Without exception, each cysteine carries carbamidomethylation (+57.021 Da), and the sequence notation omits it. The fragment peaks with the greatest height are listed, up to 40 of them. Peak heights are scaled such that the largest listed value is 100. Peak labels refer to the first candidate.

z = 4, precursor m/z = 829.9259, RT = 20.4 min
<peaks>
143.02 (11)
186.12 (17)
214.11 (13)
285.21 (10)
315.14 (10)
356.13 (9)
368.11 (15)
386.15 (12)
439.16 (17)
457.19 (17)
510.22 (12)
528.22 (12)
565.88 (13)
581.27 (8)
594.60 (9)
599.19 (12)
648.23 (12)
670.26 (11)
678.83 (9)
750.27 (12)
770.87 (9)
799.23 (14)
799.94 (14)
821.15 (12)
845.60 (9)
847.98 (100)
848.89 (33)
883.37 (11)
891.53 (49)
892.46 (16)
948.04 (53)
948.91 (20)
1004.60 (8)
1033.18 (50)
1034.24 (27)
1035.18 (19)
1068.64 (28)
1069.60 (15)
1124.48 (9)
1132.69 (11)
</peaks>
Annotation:
648.23 → y6
678.83 → y12++
770.87 → y14++
799.23 → y15++
847.98 → y16++
891.53 → y17++
948.04 → y18++
1004.60 → y19++
1033.18 → y20++
1068.64 → y21++
1132.69 → y22++
845.60 → y25+++
143.02 → b2
214.11 → b3
315.14 → b4
386.15 → b5
457.19 → b6
528.22 → b7
599.19 → b8
670.26 → b9
368.11 → b5-H2O
439.16 → b6-H2O
510.22 → b7-H2O
581.27 → b8-H2O
186.12 → a3
594.60 → y17+++ or y10++
Proposed sequence: AAATAAAAAIAAQQAGILSPGPSPAHHHEPTTSSR - near certain, 99%
Elemental formula: C141H226N46O47; Calculated mass: 3315.6708 Da; Mass error: +1.1 ppm; From protein: Simjang, isoform E (simj, M9PF79); Residues: 657-691; Taxon: Drosophila melanogaster; Precursor neutral mass: 3315.674 Da; Order taken from the database: A11-Q13, P22-S23, P24-E29, P30-R35

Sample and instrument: The study's record names Drosophila melanogaster and Homo sapiens. Recorded for this sample: strain: S2. Proteins were digested with trypsin. Acquisition instrument: Orbitrap Fusion. Fragments were measured at unit resolution, so match them within 0.5 m/z.